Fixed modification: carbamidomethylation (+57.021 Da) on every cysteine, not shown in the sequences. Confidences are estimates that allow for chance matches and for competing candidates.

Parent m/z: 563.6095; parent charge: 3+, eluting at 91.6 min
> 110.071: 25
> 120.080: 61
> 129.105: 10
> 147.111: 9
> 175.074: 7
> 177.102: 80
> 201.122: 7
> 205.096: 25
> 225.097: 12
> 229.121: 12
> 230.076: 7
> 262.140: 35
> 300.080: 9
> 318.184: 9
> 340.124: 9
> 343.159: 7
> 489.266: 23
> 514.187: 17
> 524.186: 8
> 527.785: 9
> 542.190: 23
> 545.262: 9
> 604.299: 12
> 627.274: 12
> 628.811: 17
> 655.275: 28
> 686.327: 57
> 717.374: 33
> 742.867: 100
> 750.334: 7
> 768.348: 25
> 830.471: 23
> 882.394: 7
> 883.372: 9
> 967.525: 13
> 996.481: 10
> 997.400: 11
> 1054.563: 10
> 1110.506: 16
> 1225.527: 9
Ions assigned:
  742.867 y13^2+
  177.102 a2
  120.080 Imm-F
  686.327 y12^2+
  262.140 y2
  717.374 y6
  205.096 b2
  110.071 Imm-H
  489.266 y4
  830.471 y7
  628.811 y11^2+
  967.525 y8
  604.299 y5
  225.097 int(SH)
  229.121 int(LD)
  1054.563 y9
  147.111 y1
  318.184 b3
  340.124 int(DSH)
  527.785 y9^2+
  230.076 int(DN)
  201.122 int(LD-CO)
Candidates, best first:
1. GFLDSDSHLLDNIDK (near certain, 99%)
Error: +0.8 ppm
Share of listed intensity explained: 72%
Backbone bonds with an ion: 11 of 14
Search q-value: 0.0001

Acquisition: The sample: organism: Hordeum vulgare; strain: Golden Promise; material: embryo; extract: phosphopeptide enrichment (HAMMOC, titania). The digesting enzyme was trypsin. Instrument for these spectra: TripleTOF 5600.